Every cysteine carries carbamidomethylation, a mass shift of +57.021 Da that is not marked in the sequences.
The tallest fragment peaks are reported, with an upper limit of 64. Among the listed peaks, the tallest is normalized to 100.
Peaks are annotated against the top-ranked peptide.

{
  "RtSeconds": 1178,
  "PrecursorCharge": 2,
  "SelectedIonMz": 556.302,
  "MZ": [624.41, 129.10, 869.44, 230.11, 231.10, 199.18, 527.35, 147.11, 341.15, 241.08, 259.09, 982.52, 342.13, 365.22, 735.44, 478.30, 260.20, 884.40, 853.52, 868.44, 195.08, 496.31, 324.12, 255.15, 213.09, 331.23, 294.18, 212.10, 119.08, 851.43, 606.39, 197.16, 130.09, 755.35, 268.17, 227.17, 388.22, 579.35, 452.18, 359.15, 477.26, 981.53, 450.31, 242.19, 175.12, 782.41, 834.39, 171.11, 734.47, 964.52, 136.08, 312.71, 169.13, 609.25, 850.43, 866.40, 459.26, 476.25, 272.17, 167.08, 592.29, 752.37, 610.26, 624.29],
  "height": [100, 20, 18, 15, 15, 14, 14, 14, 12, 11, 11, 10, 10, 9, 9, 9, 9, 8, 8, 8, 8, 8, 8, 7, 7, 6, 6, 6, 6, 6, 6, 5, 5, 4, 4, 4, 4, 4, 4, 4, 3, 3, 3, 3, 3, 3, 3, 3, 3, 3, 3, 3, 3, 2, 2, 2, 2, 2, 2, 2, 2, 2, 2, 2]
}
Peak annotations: {"624.41": "y6", "129.10": "y1-H2O", "230.11": "int(TQ)", "231.10": "a2", "527.35": "y5", "147.11": "y1", "341.15": "int(ETQ-H2O)", "241.08": "b2-H2O", "259.09": "b2", "342.13": "b3-H2O", "365.22": "int(PPVA)", "735.44": "y7-NH3", "478.30": "int(PPVAL)", "260.20": "y2", "853.52": "y8", "331.23": "y3", "294.18": "int(PPV)", "212.10": "int(TQ-H2O)", "130.09": "y1-NH3", "268.17": "int(PVA)", "359.15": "int(ETQ)", "834.39": "b8-H2O", "171.11": "int(VA)", "312.71": "y6^2"}
Interpretation: EETQPPVALK, probability 0.99
Mods: none
Theoretical neutral mass: 1110.5921 Da
Backbone bonds with an ion: 6 of 9
From protein: SERPINE1 mRNA binding protein 1 (SERBP1, A0AAF6DM04)
Location: 93-102
Taxon: Bos taurus
Neutral mass: 1110.589 Da
Order taken from the database: T3-Q4, P6-V7
Further peaks fit a co-eluting peptide: KLSSDYGVLK [z=2] - b2 242.19, y5 579.35, b8 850.43, y8 868.44, y9 981.53

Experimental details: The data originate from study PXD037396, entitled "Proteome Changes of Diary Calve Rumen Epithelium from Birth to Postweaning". The biological source of the sample is Bos taurus. Sample details: strain: Holstein; material: rumen epithelium. The proteins were cleaved with trypsin. Recorded with HCD fragmentation (instrument: Q Exactive HF).